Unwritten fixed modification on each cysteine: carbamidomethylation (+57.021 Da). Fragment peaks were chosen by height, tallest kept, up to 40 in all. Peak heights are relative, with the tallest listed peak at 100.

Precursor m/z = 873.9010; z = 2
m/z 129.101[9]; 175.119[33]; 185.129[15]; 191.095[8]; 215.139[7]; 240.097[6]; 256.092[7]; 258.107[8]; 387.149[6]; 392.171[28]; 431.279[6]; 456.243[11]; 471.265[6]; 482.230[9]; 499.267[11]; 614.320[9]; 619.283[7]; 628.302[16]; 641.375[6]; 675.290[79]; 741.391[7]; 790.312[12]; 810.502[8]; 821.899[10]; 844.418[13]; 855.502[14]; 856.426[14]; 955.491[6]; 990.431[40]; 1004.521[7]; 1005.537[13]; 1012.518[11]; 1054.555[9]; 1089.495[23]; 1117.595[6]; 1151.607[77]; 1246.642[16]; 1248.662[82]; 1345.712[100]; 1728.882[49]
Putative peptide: LAAGDTEVTVDPAN[Deamidated]GCR (fairly confident)
PTMs: deamidation on N14
Calculated mass: 1745.7890 Da
Precursor mass error: -0.9 ppm
Taxon: Streptomyces rimosus
Stretches of unproven order: L1-A2, A3-E7, T9-V10, P12-N14, G15-C16
Fragment assignments:
175.119,y1+
185.129,b2+
392.171,y3+
675.290,y6+
790.312,y7+
990.431,y9+
1089.495,y10+

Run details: Origin (species): Streptomyces rimosus subsp. rimosus. Sample conditions: material: cells. Cleavage enzyme: trypsin. Tandem mass spectra were obtained on Q Exactive HF. Fragments with a clear isotope pattern were recalculated as singly charged ions.